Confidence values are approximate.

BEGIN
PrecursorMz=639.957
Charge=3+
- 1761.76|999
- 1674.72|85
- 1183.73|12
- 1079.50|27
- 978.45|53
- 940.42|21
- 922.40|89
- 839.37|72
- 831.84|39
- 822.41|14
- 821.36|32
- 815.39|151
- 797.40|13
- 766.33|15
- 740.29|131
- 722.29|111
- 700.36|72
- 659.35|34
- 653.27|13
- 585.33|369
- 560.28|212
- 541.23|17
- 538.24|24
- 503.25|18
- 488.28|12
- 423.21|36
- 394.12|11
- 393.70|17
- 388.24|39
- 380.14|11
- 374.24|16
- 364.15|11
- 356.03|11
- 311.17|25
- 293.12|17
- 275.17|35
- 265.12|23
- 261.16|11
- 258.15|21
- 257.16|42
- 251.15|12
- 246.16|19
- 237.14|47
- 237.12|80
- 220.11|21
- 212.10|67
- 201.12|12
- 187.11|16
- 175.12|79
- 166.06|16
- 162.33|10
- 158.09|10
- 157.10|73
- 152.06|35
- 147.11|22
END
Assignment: VHWDDSVTYDDPNVQK (99%)
Mods: none | Chemical formula: C84H120N22O30 | Calculated mass: 1916.8541 Da | Share of listed intensity explained: 41% | Bond coverage: 14 of 15 | Protein match: Methylmalonic aciduria type A homolog, mitochondrial (mmaa-1, Q22111) | Protein positions: 54-69 | Observed mass: 1916.849 Da
Marked peaks: y5 = 585.33, y7 = 815.39, b6 = 740.29, b6-H2O = 722.29, b8-H2O = 922.40, b7 = 839.37, y6 = 700.36, y8 = 978.45, b2 = 237.14, y2-H2O = 257.16, b3 = 423.21, y2 = 275.17, b7-H2O = 821.36, y9 = 1079.50, int PNV = 311.17, b4 = 538.24, y1 = 147.11, b8 = 940.42, y2-NH3 = 258.15, y3 = 374.24, b5 = 653.27, y4 = 488.28, int TYD = 380.14

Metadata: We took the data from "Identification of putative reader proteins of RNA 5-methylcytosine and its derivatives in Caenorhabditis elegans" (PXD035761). Taxonomy: Caenorhabditis elegans. Experimental condition: material: whole worm lysate, RNA bait pulldown; time: gravid adult; medium: NGM plates with E. coli HB101. Enzyme used for proteolysis: trypsin. Measurements were performed with Q Exactive as the instrument. Multiply charged fragments may be listed at their singly charged m/z, since the data were charge-deconvoluted.